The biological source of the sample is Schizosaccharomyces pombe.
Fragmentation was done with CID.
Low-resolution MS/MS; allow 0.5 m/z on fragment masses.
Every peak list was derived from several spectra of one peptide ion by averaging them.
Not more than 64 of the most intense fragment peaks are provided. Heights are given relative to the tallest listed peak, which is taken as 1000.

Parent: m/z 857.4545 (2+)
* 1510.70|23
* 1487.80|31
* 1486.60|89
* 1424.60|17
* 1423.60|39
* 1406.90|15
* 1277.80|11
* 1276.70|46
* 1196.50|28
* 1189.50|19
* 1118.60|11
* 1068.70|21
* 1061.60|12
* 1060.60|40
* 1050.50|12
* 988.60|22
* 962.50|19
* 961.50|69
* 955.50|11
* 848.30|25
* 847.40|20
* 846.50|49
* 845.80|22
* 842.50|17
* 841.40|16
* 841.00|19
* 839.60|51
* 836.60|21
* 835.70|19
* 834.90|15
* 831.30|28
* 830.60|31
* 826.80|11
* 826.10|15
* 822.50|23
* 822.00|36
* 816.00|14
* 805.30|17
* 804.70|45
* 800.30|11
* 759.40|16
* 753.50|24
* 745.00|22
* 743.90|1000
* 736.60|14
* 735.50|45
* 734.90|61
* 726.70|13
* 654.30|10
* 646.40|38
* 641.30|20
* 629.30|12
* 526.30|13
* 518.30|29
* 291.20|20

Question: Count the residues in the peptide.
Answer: 16 residues long.

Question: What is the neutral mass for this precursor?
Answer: 1712.894 Da = 2 × (m/z − 1.00728).

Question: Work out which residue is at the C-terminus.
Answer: K = lysine.

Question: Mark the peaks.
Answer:
743.90 y14^2+
1486.60 y14
961.50 y9
734.90 y14-H2O^2+
846.50 y8
1276.70 y12
735.50 b7-H2O
1060.60 y10
1423.60 b13
646.40 y6
518.30 y5
1196.50 b11
753.50 b7
1510.70 b14
1068.70 b10
291.20 y3
847.40 y8 13C
962.50 y9 13C
1424.60 b13 13C
736.60 b7-H2O 13C
1061.60 y10 13C
1277.80 y12 13C

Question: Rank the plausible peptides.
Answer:
  NIPLSEVDSLQNLSGK, 99%

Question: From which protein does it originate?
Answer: Adenylyltransferase and sulfurtransferase uba4 (uba4, Q09810), residues 338 to 353.

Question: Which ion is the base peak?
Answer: Identity of m/z 743.90: y14^2+ - the last 14 residues (PLSEVDSLQNLSGK), charge 2+.

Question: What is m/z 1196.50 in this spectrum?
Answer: The signal at m/z 1196.50 corresponds to b11, namely the first 11 residues (NIPLSEVDSLQ), charge 1+.